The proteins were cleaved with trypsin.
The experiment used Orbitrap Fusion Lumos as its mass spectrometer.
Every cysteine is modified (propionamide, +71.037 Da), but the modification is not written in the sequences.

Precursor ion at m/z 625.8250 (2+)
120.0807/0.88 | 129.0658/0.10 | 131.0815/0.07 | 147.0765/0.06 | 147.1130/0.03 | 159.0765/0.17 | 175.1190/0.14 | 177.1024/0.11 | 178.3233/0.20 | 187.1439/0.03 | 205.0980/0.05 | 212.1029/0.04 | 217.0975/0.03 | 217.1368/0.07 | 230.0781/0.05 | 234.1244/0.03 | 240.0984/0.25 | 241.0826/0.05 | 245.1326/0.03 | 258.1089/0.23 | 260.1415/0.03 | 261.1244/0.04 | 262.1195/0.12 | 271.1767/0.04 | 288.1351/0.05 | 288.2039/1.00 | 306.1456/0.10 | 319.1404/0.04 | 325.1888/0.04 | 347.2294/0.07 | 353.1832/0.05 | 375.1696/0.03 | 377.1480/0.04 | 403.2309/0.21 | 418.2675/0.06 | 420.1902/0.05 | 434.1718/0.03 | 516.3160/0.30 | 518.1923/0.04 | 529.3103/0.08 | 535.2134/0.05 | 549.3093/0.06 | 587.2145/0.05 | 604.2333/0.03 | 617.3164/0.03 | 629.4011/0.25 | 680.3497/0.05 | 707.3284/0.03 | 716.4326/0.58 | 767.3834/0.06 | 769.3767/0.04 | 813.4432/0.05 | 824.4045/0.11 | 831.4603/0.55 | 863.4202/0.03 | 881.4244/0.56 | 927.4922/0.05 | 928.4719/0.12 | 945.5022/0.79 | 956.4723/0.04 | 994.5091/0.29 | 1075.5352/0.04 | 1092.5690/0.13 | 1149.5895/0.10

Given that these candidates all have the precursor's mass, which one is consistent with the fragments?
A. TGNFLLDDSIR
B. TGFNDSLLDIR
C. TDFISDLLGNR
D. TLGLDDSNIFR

Candidate B: TGFNDSLLDIR. Matching b and y ions: 7 for A, 14 for B, 2 for C and 3 for D.

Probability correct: 99%
Explained peaks: 288.2039 (y2), 120.0807 (Imm-F), 945.5022 (y8), 716.4326 (y6), 831.4603 (y7), 516.3160 (y4), 629.4011 (y5), 403.2309 (y3), 159.0765 (b2), 175.1190 (y1), 1092.5690 (y9), 262.1195 (internal FN), 928.4719 (y8-17), 177.1024 (internal GF-28), 306.1456 (b3), 1149.5895 (y10), 131.0815 (a2), 535.2134 (b5), 205.0980 (internal GF), 420.1902 (b4), 230.0781 (internal ND), 288.1351 (b3-18), 813.4432 (y7-18), 927.4922 (y8-18), 518.1923 (b5-17), 1075.5352 (y9-17), 319.1404 (internal GFN), 377.1480 (internal FND), 271.1767 (y2-17), 617.3164 (precursor-17^2+), 234.1244 (internal FN-28), 604.2333 (b6-18)